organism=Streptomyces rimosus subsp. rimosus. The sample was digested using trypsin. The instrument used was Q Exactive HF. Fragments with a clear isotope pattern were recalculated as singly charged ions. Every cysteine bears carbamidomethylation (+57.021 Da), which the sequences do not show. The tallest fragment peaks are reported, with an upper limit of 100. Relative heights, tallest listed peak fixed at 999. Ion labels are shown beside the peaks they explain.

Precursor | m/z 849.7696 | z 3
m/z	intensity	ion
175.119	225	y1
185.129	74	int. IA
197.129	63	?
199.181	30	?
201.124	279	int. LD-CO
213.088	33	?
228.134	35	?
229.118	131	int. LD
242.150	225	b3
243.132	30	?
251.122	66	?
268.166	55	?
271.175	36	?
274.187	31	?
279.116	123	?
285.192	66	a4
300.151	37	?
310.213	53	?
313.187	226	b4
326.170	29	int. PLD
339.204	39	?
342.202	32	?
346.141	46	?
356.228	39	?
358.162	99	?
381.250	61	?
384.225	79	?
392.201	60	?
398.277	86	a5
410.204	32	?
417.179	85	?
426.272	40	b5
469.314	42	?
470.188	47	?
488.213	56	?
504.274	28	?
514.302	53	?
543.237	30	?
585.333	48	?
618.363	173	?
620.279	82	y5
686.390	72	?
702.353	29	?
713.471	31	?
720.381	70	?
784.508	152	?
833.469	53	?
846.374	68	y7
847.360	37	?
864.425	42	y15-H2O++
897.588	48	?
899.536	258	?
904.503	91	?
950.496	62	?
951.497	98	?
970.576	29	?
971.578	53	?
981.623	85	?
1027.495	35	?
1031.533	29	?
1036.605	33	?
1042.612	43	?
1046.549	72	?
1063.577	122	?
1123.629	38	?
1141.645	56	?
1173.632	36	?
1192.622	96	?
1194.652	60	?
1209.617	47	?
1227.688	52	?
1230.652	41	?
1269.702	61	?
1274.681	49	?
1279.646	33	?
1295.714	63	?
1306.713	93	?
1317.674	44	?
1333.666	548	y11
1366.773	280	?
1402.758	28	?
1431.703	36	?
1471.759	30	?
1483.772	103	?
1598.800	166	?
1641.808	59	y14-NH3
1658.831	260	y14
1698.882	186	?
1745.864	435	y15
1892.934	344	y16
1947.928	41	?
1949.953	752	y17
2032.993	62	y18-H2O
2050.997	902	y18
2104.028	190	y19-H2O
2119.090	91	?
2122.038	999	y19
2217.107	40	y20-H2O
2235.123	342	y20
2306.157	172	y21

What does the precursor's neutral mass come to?
2546.287 Da, where the mass equals 3 times (m/z − 1.00728).

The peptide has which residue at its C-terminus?
Arginine (R)

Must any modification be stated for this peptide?
Negative.

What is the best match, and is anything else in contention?
AGIALATGFSPLDFAIRPEGWSDR - 99%

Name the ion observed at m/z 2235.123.
m/z 2235.123 corresponds to y20, i.e. the last 20 residues (LATGFSPLDFAIRPEGWSDR), charge 1+.

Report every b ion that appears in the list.
b3, b4 and b5.

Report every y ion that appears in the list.
y1, y5, y7, y11, y14, y15, y16, y17, y18, y19, y20 and y21.